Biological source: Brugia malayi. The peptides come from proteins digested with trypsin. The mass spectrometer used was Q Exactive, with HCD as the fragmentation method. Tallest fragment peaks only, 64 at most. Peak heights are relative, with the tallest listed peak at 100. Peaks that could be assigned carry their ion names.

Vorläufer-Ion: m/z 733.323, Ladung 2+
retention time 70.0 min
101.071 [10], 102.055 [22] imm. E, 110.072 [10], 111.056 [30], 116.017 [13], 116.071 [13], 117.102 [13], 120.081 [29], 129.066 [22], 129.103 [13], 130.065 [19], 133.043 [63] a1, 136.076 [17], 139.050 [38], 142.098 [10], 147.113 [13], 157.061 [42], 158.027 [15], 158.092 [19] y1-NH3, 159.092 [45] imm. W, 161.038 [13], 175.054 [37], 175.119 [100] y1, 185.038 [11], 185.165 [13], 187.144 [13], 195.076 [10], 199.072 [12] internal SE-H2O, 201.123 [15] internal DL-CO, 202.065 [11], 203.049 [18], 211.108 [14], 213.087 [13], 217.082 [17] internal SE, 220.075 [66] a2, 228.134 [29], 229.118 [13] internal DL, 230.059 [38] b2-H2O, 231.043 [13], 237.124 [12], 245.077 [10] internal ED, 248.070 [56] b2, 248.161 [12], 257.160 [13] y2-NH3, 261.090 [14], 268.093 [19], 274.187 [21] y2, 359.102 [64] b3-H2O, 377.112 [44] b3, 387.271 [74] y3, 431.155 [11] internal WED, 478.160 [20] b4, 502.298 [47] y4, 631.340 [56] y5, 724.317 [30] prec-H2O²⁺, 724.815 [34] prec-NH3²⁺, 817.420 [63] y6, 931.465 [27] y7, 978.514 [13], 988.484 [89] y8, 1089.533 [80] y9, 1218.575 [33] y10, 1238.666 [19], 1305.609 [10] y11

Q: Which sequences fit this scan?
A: C[+57.0215]SETGNWEDLVR
Chance of being right: 99%
Lower-ranked matches: none in contention

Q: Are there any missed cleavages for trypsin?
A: Zero.

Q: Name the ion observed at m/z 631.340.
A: What appears at m/z 631.340 is y5, namely the last 5 residues (EDLVR), charge 1+.

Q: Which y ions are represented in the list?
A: y1, y2, y3, y4, y5, y6, y7, y8, y9, y10 and y11.

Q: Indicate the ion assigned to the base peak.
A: The peak at m/z 175.119 is y1: the last residue (R), charge 1+.